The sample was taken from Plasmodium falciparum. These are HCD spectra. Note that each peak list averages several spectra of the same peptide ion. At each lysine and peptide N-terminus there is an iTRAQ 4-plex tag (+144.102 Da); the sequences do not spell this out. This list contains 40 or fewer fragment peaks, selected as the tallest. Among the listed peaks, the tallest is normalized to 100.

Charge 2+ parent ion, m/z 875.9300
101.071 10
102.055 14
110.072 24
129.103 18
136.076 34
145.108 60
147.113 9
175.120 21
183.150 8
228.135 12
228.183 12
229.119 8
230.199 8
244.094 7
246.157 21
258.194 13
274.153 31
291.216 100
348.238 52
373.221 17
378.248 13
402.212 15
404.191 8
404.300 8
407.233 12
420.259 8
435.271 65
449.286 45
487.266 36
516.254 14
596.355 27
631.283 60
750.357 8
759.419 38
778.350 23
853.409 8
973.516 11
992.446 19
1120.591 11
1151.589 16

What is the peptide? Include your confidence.
EQNDFVDYFTGK
Estimated confidence: confident, 99%

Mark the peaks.
101.071 Imm-Q
102.055 Imm-E
136.076 Imm-Y
145.108 tag ion
246.157 a1
274.153 b1
291.216 y1
348.238 y2
402.212 b2
449.286 y3
487.266 y7^2
516.254 b3
596.355 y4
631.283 b4
750.357 a5
759.419 y5
778.350 b5
973.516 y7
992.446 b7
1120.591 y8

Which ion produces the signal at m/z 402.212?
At m/z 402.212 the ion is b2, which denotes the first 2 residues (EQ), charge 1+.

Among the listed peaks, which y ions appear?
y1, y2, y3, y4, y5, y7 and y8.

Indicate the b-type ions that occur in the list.
b1, b2, b3, b4, b5 and b7.